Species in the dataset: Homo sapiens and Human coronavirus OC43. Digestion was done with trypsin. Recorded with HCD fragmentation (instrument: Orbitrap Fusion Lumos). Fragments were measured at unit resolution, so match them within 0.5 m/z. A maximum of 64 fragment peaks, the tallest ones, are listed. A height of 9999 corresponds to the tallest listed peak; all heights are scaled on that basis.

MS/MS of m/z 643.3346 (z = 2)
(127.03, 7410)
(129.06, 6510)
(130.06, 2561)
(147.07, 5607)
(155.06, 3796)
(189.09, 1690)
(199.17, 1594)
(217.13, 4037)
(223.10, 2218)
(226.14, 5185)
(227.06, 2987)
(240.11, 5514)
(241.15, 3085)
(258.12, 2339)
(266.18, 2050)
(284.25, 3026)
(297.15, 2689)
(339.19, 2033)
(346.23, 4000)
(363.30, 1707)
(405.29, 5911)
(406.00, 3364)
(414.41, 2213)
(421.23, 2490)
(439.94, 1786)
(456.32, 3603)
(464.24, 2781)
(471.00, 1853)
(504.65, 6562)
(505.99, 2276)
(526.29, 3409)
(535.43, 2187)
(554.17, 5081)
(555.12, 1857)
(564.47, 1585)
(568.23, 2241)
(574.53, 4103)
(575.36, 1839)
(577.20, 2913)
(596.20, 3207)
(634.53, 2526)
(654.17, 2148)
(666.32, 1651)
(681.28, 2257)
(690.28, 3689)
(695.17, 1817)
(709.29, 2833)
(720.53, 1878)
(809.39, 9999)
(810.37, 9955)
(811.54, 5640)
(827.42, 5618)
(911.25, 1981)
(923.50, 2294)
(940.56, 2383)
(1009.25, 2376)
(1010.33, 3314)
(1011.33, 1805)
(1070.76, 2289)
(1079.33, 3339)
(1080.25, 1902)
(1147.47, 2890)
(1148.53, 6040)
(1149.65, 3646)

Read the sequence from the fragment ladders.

From precursor m/z 643.3346 and charge 2+, the neutral mass comes to 1284.655 Da.

In the y series, reading runs from the C-terminus and begins at water plus a proton (19.018):
y1 147.07: +128.05 = K/Q
y3 363.30: +216.23 = a gap, perhaps D + T, or E + S
y4 464.24: +100.94 = T
y5 577.20: +112.96 = L/I
y6 690.28: +113.08 = L/I
y7 827.42: +137.14 = H
y8 940.56: +113.14 = L/I
Last y ion to MH+: 345.10 = a gap, left open

Beginning at a proton (1.007), read the b ions from the N-terminus:
b2 217.13: +216.12 = a gap, perhaps D + T, or E + S
b3 346.23: +129.10 = E
b5 596.20: +249.97 = a gap, perhaps H + L/I, or S + Y
b6 709.29: +113.09 = L/I
b8 923.50: +214.21 = a gap, perhaps D + V, or L/I + T
b9 1010.33: +86.83 = S
From the last b ion up to MH+ less water: 257.32 = a gap, perhaps A + W, or C(+57.02) + P, or E + K/Q, or R + T

Between the cleavages of b 1010.33 and y 147.07, by the precursor mass: 129.27 = E

Result: <216.12>ELHLLTSE(K/Q), incomplete where a mass is shown. L is written for L/I.

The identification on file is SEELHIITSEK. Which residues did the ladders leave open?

216.12 Da is SE, whose residues add up to 216.075.
The peptide's calculated mass is 1284.656 Da.

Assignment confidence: 99%
What each peak is: 129.06 [y1-H2O] | 147.07 [y1] | 189.09 [a2] | 199.17 [b2-H2O] | 217.13 [b2] | 258.12 [y2-H2O] | 346.23 [b3] | 363.30 [y3] | 414.41 [y7++] | 464.24 [y4] | 471.00 [y8++] | 535.43 [y9++] | 577.20 [y5] | 596.20 [b5] | 634.53 [precursor-H2O++] | 690.28 [y6] | 709.29 [b6] | 827.42 [y7] | 923.50 [b8] | 940.56 [y8] | 1010.33 [b9] | 1011.33 [b9 iso1]